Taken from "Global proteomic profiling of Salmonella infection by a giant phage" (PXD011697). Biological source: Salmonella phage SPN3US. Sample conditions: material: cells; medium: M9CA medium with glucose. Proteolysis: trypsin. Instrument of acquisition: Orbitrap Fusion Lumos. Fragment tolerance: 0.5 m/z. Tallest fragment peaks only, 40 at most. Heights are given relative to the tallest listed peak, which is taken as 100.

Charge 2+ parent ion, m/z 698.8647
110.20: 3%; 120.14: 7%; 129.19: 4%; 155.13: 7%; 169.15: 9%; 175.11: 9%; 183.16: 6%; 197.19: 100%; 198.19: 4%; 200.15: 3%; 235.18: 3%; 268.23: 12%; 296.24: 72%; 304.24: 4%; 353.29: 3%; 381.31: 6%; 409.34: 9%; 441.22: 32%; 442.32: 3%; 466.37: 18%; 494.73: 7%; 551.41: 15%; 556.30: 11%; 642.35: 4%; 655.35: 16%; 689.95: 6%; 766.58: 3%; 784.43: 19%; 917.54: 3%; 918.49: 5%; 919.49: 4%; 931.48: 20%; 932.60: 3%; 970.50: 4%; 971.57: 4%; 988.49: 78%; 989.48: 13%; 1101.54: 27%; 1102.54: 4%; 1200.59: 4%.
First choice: [+26.0157]-LGVLGFEVDHER
Conf.: 85%
Not ruled out: n/a
Mods: an acetaldehyde adduct on the N-terminus; Error: +0.1 ppm; Matched intensity: 91%; Backbone bonds with an ion: 10 of 11; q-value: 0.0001; Measured neutral mass: 1395.715 Da
What each peak is: 197.19 is b2; 988.49 is y8; 296.24 is b3; 441.22 is y3; 1101.54 is y9; 931.48 is y7; 784.43 is y6; 466.37 is b5; 655.35 is y5; 551.41 is y9(2+); 989.48 is y8 13C; 268.23 is a3; 556.30 is y4; 169.15 is a2; 409.34 is b4; 175.11 is y1; 120.14 is immonium F; 494.73 is y8(2+); 381.31 is a4; 689.95 is parent-H2O(2+); 971.57 is y8-NH3; 970.50 is y8-H2O; 1200.59 is y10; 1102.54 is y9 13C; 304.24 is y2; 110.20 is immonium H; 932.60 is y7 13C; 442.32 is y3 13C